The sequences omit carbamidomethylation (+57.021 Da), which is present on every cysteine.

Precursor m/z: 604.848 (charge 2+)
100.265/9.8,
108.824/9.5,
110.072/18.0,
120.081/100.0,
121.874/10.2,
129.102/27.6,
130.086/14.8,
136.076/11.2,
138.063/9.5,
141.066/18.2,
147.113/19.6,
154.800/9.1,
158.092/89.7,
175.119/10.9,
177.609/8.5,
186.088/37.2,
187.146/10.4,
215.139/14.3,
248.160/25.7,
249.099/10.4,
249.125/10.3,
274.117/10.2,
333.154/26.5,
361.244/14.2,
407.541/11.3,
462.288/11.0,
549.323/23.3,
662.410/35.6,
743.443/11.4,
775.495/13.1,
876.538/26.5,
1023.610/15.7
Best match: NAFTIISTITK (prob. 0.99)
Mods: none | Share of listed intensity explained: 77% | Backbone bonds with an ion: 9 of 10 | From protein: Ribosomal protein S7 (H312_01494, A0A059F1P6) | Location: 86-96 | Protein's organism: Anncaliia algerae
Annotation: 120.081 imm. F | 158.092 a2 | 186.088 b2 | 662.410 y6 | 129.102 y1-H2O | 333.154 b3 | 876.538 y8 | 248.160 y2 | 549.323 y5 | 147.113 y1 | 1023.610 y9 | 130.086 y1-NH3 | 215.139 internal TI | 361.244 y3 | 775.495 y7 | 462.288 y4 | 187.146 internal TI-CO | 249.125 internal FT

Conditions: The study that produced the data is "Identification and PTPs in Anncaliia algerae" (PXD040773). Origin (species): Anncaliia algerae. The study sought new polar tube proteins of the microsporidian Anncaliia algerae. Polar tubes were purified from germinated spores, and their proteins were extracted in three ways (total extract, SDS extract, and sequential SDS then DTT extract) and identified by LC-MS/MS. Spores germinated 2 h at 20 °C; polar tubes sonicated and purified by centrifugation; proteins extracted (total SDS/DTT, SDS, or sequential SDS then DTT), trypsin digested; nano-LC C18, Q Exactive HF-X, data-dependent acquisition, Mascot search. The sample: material: purified polar tubes from germinated spores; extract: sequential extract: 2.5% SDS, then 2.5% SDS with 100 mM DTT. Protein cleavage by trypsin. Acquired with HCD fragmentation.